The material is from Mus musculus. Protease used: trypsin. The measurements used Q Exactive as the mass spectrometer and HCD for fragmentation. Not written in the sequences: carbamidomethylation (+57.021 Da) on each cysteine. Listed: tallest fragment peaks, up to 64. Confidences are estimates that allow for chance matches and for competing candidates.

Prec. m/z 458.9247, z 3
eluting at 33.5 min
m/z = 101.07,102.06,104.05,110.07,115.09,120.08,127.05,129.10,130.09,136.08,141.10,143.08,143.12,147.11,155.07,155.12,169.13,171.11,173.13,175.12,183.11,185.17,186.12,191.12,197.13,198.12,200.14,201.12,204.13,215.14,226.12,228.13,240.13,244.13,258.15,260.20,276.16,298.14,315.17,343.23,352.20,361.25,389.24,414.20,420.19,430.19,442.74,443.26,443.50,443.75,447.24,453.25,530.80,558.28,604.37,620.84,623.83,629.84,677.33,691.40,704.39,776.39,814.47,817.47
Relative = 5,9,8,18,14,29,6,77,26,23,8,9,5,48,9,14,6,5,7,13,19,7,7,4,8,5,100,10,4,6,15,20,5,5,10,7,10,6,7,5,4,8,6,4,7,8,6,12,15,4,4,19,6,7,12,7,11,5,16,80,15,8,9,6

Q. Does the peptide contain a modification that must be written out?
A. Yes. To be listed: deamidation on N3.

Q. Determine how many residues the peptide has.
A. 12 residues in total.

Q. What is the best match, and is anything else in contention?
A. KAN(deam)DKLDTVLEK
Chance of being right: 90%

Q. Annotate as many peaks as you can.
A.
| m/z | ion |
|---|---|
| 102.06 | imm. E |
| 129.10 | y1-H2O |
| 130.09 | y1-NH3 |
| 147.11 | y1 |
| 183.11 | b2-NH3 |
| 200.14 | b2 |
| 258.15 | y2-H2O |
| 276.16 | y2 |
| 298.14 | b3-NH3 |
| 315.17 | b3 |
| 389.24 | y3 |
| 430.19 | b4 |
| 453.25 | parent-NH3+++ |
| 530.80 | y9++ |
| 558.28 | b5 |
| 623.83 | y11++ |
| 704.39 | y6 |
| 817.47 | y7 |

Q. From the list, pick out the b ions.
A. b2, b3, b4 and b5.

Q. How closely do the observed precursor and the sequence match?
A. Calc. m/z 458.9207, error +8.8 ppm.